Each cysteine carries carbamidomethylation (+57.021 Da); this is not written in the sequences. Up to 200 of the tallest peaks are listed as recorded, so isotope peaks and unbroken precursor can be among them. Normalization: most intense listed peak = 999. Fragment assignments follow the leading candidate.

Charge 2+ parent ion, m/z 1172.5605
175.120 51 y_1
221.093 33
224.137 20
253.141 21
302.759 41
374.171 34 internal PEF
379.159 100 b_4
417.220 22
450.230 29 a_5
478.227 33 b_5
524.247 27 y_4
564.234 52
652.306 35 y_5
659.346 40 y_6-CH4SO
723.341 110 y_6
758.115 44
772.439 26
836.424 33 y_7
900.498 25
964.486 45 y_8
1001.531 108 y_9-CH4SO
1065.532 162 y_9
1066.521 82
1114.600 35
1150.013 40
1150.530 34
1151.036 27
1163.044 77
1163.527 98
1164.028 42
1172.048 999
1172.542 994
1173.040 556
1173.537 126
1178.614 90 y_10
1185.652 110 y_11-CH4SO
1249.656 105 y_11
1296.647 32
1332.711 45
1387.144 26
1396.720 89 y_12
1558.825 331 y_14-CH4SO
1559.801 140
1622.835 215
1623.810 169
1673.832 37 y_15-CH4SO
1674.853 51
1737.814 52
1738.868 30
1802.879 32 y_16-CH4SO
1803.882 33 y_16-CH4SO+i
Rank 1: ASYGVEDPEFAITQLAQTTM[Oxidation]R - 99%
Chemical formula: C101H158N26O36S; Calculated mass: 2343.1053 Da; Mass error: +0.5 ppm; Cleavages seen: 12 of 20; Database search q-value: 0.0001; From protein: SD03319p (Stoml2, Q8T3K9); Taxon: Drosophila melanogaster; Observed mass: 2343.106 Da; Order not shown by the fragments: A1-G4, E6-E9, T18-M20

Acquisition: Species: Drosophila melanogaster. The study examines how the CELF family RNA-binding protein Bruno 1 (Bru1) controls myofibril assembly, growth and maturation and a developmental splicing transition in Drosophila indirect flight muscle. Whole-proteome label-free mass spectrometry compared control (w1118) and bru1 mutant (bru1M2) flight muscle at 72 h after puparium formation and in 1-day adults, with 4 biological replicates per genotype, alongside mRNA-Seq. Experimental condition: material: flight muscle. Enzyme used for proteolysis: trypsin. Mass spectrometer Q Exactive HF, fragmentation HCD.